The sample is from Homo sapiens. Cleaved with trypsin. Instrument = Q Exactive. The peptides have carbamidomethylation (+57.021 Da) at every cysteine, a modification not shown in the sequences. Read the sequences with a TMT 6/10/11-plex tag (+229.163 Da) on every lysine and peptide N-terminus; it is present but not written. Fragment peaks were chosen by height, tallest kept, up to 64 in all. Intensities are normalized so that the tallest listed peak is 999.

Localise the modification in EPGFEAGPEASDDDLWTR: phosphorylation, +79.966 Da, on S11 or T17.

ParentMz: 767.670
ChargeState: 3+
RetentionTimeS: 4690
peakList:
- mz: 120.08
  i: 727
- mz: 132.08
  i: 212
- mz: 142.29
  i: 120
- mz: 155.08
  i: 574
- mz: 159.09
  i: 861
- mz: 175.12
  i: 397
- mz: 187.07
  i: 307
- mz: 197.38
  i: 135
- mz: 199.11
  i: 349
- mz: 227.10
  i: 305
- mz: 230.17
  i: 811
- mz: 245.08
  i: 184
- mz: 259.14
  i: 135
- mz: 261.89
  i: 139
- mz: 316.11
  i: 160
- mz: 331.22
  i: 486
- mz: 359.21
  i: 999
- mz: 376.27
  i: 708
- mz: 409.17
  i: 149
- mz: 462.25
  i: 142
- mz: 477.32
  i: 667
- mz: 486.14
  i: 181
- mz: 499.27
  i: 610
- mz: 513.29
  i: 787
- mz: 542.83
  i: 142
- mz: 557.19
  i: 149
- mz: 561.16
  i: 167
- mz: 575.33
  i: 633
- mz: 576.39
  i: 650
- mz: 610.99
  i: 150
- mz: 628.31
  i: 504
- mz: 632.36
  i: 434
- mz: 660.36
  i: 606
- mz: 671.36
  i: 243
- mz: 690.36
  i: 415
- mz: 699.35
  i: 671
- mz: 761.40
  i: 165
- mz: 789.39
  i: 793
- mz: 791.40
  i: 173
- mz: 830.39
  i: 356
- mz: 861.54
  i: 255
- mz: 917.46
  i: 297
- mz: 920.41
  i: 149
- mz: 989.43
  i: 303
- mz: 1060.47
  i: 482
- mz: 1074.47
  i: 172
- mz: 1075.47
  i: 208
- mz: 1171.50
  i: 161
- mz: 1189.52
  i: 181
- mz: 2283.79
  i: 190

With the modification on S11 there is a fit to y4 at 575.33, y5 at 690.36 and y7 at 920.41; with it on T17 there is not. The peptide is EPGFEAGPEAS(+79.97)DDDLWTR, with the modification on S11.

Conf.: very strong
Ions assigned:
120.08 → Imm-F
155.08 → internal PG
159.09 → Imm-W
175.12 → y1
199.11 → internal PE-CO
227.10 → internal PE
230.17 → cleaved tag
259.14 → y2-NH3
331.22 → a1
359.21 → b1
462.25 → y3
513.29 → b3
575.33 → y4
632.36 → a4
660.36 → b4
690.36 → y5
761.40 → a5
789.39 → b5
917.46 → b7
920.41 → y7
989.43 → y8-H3PO4
1060.47 → y9-H3PO4
1189.52 → y10-H3PO4